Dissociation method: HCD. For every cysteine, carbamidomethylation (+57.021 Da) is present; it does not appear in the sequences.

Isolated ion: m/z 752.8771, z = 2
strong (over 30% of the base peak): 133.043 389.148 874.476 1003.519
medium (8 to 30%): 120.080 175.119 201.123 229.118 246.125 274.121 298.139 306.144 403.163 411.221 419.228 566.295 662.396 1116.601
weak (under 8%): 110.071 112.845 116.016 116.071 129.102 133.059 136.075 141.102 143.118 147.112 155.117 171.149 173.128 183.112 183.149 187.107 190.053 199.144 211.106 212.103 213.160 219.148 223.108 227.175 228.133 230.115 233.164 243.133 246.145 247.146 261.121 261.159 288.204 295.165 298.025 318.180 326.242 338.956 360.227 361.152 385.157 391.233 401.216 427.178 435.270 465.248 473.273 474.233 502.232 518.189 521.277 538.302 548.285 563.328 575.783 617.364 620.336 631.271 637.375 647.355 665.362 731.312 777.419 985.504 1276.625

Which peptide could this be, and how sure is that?
DLCIEPDVQFLR
Conf.: confident, 99%

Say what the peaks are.
imm(F) (120.080), imm(C(cam)) (133.043), y1 (175.119), a2 (201.123), b2-H2O (211.106), internal VQ (228.133), b2 (229.118), internal FL-CO (233.164), internal IE (243.133), internal LC-CO (246.125), internal FL (261.159), internal LC (274.121), y2 (288.204), a3 (361.152), b3 (389.148), internal CIE (403.163), y3 (435.270), a4 (474.233), b4 (502.232), y4 (563.328), b5 (631.271), y5 (662.396), y6 (777.419), y7 (874.476), y8-H2O (985.504), y8 (1003.519), y9 (1116.601), y10 (1276.625)